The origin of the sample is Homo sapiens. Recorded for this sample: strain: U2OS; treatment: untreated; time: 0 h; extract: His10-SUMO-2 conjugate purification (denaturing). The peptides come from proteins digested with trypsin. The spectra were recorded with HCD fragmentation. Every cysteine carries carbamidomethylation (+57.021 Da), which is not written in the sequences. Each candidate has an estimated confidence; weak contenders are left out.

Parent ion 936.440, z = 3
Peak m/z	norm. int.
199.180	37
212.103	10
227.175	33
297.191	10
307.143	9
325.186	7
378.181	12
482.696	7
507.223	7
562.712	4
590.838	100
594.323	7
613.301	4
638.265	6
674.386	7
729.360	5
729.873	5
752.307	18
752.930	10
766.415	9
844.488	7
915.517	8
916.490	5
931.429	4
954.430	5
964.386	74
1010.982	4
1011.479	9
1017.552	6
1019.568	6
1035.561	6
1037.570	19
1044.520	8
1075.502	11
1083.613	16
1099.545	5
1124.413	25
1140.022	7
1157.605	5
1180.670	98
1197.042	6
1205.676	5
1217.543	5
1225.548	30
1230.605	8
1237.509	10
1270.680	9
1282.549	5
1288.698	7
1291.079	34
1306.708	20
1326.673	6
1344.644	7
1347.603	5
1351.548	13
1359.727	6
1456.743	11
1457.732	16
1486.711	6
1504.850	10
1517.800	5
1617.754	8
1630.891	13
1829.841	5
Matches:
* ILMGNEELTRLWNLCPDNMEACK	very high
Calculated mass: 2806.2911 Da
Bonds covered: 19 of 22
Organism: Homo sapiens
Observed mass: 2806.298 Da
Order taken from the database: T9-R10, P16-D17, C22-K23
Peak labels: a2 at 199.180; b2 at 227.175; y2 at 307.143; y3 at 378.181; y8^2+ at 482.696; y4 at 507.223; y9^2+ at 562.712; y5 at 638.265; y6 at 752.307; y15^2+ at 954.430; y8 at 964.386; y16^2+ at 1010.982; y16^2+ isotope at 1011.479; y17^2+ at 1075.502; y9 at 1124.413; y18^2+ at 1140.022; b10 at 1157.605; y19^2+ at 1197.042; y20^2+ at 1225.548; y10 at 1237.509; b11 at 1270.680; y21-NH3^2+ at 1282.549; y21^2+ at 1291.079; y22^2+ at 1347.603; y11 at 1351.548; b12 at 1456.743